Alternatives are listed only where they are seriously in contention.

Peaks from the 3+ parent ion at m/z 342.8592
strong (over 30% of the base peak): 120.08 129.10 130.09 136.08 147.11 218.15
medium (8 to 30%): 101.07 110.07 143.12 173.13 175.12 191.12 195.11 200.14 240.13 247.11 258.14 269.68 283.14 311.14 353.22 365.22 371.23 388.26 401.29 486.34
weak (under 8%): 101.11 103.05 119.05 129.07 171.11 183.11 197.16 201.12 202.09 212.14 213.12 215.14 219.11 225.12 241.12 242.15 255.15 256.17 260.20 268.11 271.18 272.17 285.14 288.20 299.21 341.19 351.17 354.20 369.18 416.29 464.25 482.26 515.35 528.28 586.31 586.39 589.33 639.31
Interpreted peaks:
y1 +K: 147.11
y2 +A: 218.15
y3 +F: 365.22
y3++: 183.11
y4 +Y: 528.28
b2 +KE: 258.14
b3 +L: 371.23
y1-H2O: 129.10
y1-NH3: 130.09
y2-H2O: 200.14
y2-NH3: 201.12
y5-NH3: 639.31
b2-H2O: 240.13
b2-NH3: 241.12
b3-H2O: 353.22
b3-NH3: 354.20
b4-NH3: 482.26
a1: 101.11
int. FA-CO: 191.12
int. FA: 219.11
int. LQ: 242.15
int. YF-CO: 283.14
int. YF: 311.14
immonium Q: 101.07
immonium F: 120.08
immonium Y: 136.08
Putative IDs:
* KELQYFAK: almost certain, 99%
Molecular formula: C49H75N11O13 | Intensity explained: 71% | Bonds covered: 6 of 7 | Source protein: Phosphoglycerate kinase (pgk-1, P38667) | Residues: 192-199 | Species: Neurospora crassa

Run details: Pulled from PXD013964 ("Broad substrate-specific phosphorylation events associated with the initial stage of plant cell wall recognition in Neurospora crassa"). Organism of origin: Neurospora crassa. Experimental condition: strain: FGSC 2489; genotype: wild type; medium: Vogel's salts, pre-grown on 2% sucrose; treatment: D-galacturonic acid + L-rhamnose; dose: 1 mM each; time: 2 minute. Enzyme: trypsin. The instrument was Q Exactive.